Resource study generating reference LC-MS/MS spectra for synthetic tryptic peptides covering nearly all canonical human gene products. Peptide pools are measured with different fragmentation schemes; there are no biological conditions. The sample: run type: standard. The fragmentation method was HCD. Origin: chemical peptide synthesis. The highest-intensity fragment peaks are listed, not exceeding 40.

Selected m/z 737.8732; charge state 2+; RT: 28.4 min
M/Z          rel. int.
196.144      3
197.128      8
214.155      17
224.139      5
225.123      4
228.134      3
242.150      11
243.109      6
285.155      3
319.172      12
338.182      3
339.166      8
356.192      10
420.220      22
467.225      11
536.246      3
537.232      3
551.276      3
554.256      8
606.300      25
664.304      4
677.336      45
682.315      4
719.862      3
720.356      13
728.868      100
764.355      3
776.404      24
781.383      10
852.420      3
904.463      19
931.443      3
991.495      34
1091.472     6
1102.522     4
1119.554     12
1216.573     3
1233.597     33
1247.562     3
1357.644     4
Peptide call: QLNQSQVAWTGSR [0.99]
Elemental formula: C62H99N21O21
Intensity explained: 86%
Neutral mass: 1473.732 Da
Residues the ladder does not order: Q1-L2, G11-R13
Fragment ions:
a2	214.16
b2-H2O	224.14
b2-NH3	225.12
internal LN	228.13
b2	242.15
internal NQ	243.11
y3	319.17
b3-H2O	338.18
b3	356.19
y4	420.22
b4-NH3	467.23
y10-H2O²⁺	551.28
b5-NH3	554.26
y5	606.30
y6	677.34
b6-NH3	682.32
p-H2O²⁺	728.87
y7	776.40
b7-NH3	781.38
b8-NH3	852.42
y8	904.46
y9	991.50
y10-NH3	1102.52
y10	1119.55
y11-NH3	1216.57
y11	1233.60